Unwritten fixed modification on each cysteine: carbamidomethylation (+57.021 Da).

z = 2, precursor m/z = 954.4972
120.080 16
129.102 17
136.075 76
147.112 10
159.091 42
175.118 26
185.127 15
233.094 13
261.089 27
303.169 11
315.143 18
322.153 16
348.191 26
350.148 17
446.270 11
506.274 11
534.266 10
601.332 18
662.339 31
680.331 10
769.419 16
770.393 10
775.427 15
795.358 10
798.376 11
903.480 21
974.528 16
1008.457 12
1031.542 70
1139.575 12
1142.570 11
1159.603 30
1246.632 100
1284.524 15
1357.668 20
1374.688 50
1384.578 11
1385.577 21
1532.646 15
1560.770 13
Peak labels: 147.112 y_1 +K; 601.332 y_5; 769.419 y_7 +PA; 506.274 y_9++ +EL; 798.376 b_7; 1139.575 b_10 +VEL; 129.102 y_1-H2O; 120.080 F immonium
Proposed sequence: FEDGVLHVELPAPQQTK
How sure: 90%
Elemental formula: C86H134N22O27; Theoretical neutral mass: 1906.9789 Da; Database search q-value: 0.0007; Neutral mass: 1906.980 Da
Probably co-isolated: LAYWQSQGAQLSETVAR/2 at m/z 954.49, with 175.118 y_1; 185.127 b_2; 348.191 b_3; 446.270 y_4; 534.266 b_4; 775.427 y_7; 974.528 y_9; 1031.542 y_10; 1159.603 y_11; 1246.632 y_12; 1374.688 y_13; 1560.770 y_14

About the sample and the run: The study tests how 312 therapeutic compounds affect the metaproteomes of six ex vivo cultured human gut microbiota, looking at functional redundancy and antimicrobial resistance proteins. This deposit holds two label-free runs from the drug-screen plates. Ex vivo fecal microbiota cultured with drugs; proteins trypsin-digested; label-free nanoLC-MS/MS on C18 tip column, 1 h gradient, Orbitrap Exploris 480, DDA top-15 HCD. Sample details: organism: human gut metagenome; material: feces (ex vivo cultured gut microbiota). Digestion of the proteins employed trypsin. MS instrument: Orbitrap Exploris 480 | fragmentation: HCD.